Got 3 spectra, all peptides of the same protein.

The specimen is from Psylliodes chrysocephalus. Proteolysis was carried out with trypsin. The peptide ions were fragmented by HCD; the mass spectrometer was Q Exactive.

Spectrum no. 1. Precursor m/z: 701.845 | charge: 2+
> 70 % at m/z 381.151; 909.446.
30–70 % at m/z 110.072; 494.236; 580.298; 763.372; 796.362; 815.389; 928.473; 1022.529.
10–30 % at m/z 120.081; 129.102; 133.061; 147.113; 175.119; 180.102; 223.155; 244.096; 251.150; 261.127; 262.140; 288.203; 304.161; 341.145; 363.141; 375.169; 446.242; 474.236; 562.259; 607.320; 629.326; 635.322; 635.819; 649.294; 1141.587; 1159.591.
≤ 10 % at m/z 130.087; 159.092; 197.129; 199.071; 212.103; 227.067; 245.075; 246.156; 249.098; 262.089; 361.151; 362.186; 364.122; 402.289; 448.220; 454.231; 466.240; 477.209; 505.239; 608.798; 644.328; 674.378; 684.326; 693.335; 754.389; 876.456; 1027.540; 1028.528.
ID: DQHILFSGGWDK (90%)
Assigned peaks: 147.113 [y1]; 262.140 [y2]; 448.220 [y3]; 505.239 [y4]; 562.259 [y5]; 649.294 [y6]; 796.362 [y7]; 909.446 [y8]; 1022.529 [y9]; 1159.591 [y10]; 580.298 [y10++]; 644.328 [y11++]; 244.096 [b2]; 381.151 [b3]; 494.236 [b4]; 607.320 [b5]; 754.389 [b6]; 129.102 [y1-H2O]; 130.087 [y1-NH3]; 1141.587 [y10-H2O]; 635.322 [y11-H2O++]; 635.819 [y11-NH3++]; 227.067 [b2-NH3]; 363.141 [b3-H2O]; 364.122 [b3-NH3]; 477.209 [b4-NH3]; 466.240 [a4]; 223.155 [int(HI-CO)]; 251.150 [int(HI)]; 110.072 [Imm-H]; 120.081 [Imm-F]; 159.092 [Imm-W]

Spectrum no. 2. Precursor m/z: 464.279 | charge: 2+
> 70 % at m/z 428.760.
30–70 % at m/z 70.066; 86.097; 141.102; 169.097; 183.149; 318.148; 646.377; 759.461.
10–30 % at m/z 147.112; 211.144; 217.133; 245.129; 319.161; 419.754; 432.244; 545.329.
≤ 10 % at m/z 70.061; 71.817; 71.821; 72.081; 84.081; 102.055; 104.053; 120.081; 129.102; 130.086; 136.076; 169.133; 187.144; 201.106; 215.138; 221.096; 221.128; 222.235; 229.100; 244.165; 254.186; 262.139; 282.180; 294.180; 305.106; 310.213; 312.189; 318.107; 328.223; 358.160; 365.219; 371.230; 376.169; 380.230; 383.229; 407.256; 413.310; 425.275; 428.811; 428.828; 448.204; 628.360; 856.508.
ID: APITLIGDK (99%)
Assigned peaks: 147.112 [y1]; 262.139 [y2]; 319.161 [y3]; 432.244 [y4]; 545.329 [y5]; 646.377 [y6]; 759.461 [y7]; 380.230 [y7++]; 856.508 [y8]; 428.760 [y8++]; 169.097 [b2]; 282.180 [b3]; 383.229 [b4]; 129.102 [y1-H2O]; 130.086 [y1-NH3]; 628.360 [y6-H2O]; 371.230 [y7-H2O++]; 419.754 [y8-H2O++]; 365.219 [b4-H2O]; 141.102 [a2]; 254.186 [a3]; 183.149 [int(PI-CO)]; 187.144 [int(IT-CO)]; 211.144 [int(PI)]; 215.138 [int(IT)]; 294.180 [int(PIT-H2O)]; 310.213 [int(ITL-H2O)]; 312.189 [int(PIT)]; 328.223 [int(ITL)]; 425.275 [int(PITL)]; 70.066 [Imm-P]; 84.081 [Imm-K-NH3]; 86.097 [Imm-L/I]

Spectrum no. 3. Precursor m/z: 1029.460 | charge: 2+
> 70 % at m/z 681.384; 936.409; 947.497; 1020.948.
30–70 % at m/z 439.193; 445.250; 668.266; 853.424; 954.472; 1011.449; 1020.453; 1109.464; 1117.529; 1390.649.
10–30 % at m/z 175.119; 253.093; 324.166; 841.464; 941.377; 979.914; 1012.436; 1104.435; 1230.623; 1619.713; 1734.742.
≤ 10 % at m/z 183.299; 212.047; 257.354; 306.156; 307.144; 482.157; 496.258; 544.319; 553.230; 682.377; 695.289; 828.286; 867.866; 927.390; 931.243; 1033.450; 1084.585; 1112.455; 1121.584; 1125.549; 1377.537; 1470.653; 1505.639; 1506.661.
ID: VSHDNDC(cam)LYTGDHVGNVR (99%)
Assigned peaks: 175.119 [y1]; 445.250 [y4]; 544.319 [y5]; 681.384 [y6]; 853.424 [y8]; 954.472 [y9]; 1117.529 [y10]; 1230.623 [y11]; 1390.649 [y12]; 1619.713 [y14]; 1734.742 [y15]; 867.866 [y15++]; 936.409 [y16++]; 979.914 [y17++]; 324.166 [b3]; 439.193 [b4]; 553.230 [b5]; 668.266 [b6]; 828.286 [b7]; 941.377 [b8]; 1104.435 [b9]; 1377.537 [b12]; 927.390 [y16-H2O++]; 306.156 [b3-H2O]; 1020.453 [precursor-H2O++]; 1020.948 [precursor-NH3++]; 253.093 [int(HD)]

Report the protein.
Uncharacterized protein (PSYICH_LOCUS9059, A0A9P0CU43).

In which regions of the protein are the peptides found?
VSHDNDCLYTGDHVGNVR (102-119), APITLIGDK (177-185), DQHILFSGGWDK (232-243).

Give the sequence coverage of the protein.
Covered residues: 39/293 (13%).